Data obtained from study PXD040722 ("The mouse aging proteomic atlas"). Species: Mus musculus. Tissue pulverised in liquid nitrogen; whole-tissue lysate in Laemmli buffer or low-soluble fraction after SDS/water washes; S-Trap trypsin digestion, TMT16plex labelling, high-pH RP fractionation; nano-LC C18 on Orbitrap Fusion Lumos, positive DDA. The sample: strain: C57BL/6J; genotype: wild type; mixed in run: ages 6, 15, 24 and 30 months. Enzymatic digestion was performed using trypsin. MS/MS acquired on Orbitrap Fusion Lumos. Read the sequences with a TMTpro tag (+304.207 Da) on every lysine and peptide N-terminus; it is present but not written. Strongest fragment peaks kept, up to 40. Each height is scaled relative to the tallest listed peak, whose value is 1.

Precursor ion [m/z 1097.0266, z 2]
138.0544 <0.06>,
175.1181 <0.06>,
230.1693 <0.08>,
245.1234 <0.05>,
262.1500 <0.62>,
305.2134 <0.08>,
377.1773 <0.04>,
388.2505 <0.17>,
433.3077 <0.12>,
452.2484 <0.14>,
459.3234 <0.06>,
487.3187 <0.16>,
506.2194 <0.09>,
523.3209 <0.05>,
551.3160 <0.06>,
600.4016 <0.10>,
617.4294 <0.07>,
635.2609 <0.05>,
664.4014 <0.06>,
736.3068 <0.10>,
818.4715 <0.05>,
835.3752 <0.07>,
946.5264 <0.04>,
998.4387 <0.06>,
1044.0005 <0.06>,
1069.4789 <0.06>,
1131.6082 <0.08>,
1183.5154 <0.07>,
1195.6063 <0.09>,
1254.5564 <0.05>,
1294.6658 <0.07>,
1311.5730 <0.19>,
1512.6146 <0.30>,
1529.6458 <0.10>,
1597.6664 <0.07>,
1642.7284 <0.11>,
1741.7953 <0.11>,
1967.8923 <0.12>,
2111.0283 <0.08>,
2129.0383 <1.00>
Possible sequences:
- M(+15.99)VIW(+31.99)GANAYVTEEDSR - 0.90
Formula: C88[13C]7H146N22[15N]2O33S
Calculated mass: 2192.0380 Da
Precursor mass error: +0.3 ppm
Intensity explained: 62%
Cleavages seen: 15 of 15
From protein: Serine hydrolase BPHL (Bphl, Q8R164)
Species: Mus musculus
Peak labels: 175.1181 y1; 262.1500 y2; 377.1773 y3; 506.2194 y4; 635.2609 y5; 736.3068 y6; 835.3752 y7; 998.4387 y8; 1069.4789 y9; 1183.5154 y10; 1254.5564 y11; 1311.5730 y12; 1529.6458 y13; 1642.7284 y14; 1741.7953 y15; 452.2484 b1; 551.3160 b2; 664.4014 b3; 1195.6063 b8; 245.1234 y2-NH3; 1512.6146 y13-NH3; 487.3187 b2-CH4SO; 600.4016 b3-CH4SO; 818.4715 b4-CH4SO; 946.5264 b6-CH4SO; 1131.6082 b8-CH4SO; 1294.6658 b9-CH4SO; 523.3209 a2; 305.2134 whole tag